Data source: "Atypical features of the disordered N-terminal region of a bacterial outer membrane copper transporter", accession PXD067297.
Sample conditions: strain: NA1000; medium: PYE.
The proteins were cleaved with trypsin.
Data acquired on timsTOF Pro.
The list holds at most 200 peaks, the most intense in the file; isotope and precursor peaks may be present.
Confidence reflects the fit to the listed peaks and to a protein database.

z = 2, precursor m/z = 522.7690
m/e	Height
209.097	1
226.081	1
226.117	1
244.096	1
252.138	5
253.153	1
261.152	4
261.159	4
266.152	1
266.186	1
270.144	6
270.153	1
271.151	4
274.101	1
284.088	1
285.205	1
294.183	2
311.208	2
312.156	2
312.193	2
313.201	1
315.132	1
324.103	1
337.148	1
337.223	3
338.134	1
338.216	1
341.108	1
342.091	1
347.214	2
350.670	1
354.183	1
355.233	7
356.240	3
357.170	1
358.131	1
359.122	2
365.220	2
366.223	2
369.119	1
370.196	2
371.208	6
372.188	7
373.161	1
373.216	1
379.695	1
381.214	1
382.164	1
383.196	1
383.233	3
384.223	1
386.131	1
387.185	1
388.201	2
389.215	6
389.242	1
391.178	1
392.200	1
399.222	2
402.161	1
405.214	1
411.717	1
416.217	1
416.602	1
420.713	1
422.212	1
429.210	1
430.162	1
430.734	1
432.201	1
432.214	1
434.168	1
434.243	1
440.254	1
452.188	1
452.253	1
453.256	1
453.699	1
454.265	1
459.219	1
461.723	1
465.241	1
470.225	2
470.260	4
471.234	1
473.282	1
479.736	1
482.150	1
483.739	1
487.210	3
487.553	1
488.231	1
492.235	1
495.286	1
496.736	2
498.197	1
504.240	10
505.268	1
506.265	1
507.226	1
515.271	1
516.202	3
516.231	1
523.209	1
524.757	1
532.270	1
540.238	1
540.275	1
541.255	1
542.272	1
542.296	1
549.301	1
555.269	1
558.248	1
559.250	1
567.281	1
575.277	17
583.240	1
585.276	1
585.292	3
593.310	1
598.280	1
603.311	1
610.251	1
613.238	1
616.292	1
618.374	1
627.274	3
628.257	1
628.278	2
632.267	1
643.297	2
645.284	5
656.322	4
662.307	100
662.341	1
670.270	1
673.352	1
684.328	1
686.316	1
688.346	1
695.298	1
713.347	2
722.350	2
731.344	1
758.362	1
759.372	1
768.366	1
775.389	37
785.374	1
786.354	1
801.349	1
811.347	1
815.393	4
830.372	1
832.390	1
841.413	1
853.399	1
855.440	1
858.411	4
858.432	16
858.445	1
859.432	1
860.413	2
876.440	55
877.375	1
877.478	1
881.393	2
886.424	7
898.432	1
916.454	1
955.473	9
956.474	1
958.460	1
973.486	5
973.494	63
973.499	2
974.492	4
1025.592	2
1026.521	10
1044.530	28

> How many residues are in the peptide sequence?
The peptide has 10 residues.

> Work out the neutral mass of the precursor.
First m/z − 1.00728, then × 2: 1043.523 Da.

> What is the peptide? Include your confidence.
1. APTISADQNK, firm

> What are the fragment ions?
662.307 (y6+); 973.494 (y9+); 876.440 (y8+); 775.389 (y7+); 1044.530 (parent+); 575.277 (y5+); 858.432 (y8-H2O+); 504.240 (y4+); 955.473 (y9-H2O+); 372.188 (y3-NH3+); 355.233 (a4+); 389.215 (y3+); 270.144 (b3+); 645.284 (y6-NH3+); 252.138 (b3-H2O+); 261.152 (y2+); 974.492 (y9+ isotope); 656.322 (b7+); 470.260 (b5+); 383.233 (b4+); 356.240 (a4+ isotope); 487.210 (y4-NH3+); 294.183 (internal PTI-H2O); 881.393 (b9-NH3+); 365.220 (b4-H2O+); 399.222 (internal PTIS); 388.201 (y7++); 312.193 (internal PTI); 859.432 (y8-H2O+ isotope); 558.248 (y5-NH3+); 274.101 (internal SAD); 956.474 (y9-H2O+ isotope); 402.161 (internal SADQ); 452.253 (b5-H2O+); 898.432 (b9+); 315.132 (internal ADQ); 387.185 (internal ISAD); 559.250 (y5-NH3+ isotope); 758.362 (y7-NH3+)

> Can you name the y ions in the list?
y2, y3, y4, y5, y6, y7, y8 and y9.

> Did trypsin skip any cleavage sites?
Missed sites: 0.

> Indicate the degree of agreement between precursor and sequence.
theoretical_mz=522.7696; error=-1.2 ppm.

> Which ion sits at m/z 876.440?
m/z 876.440 is labelled y8+, which refers to the last 8 residues (TISADQNK), charge 1+.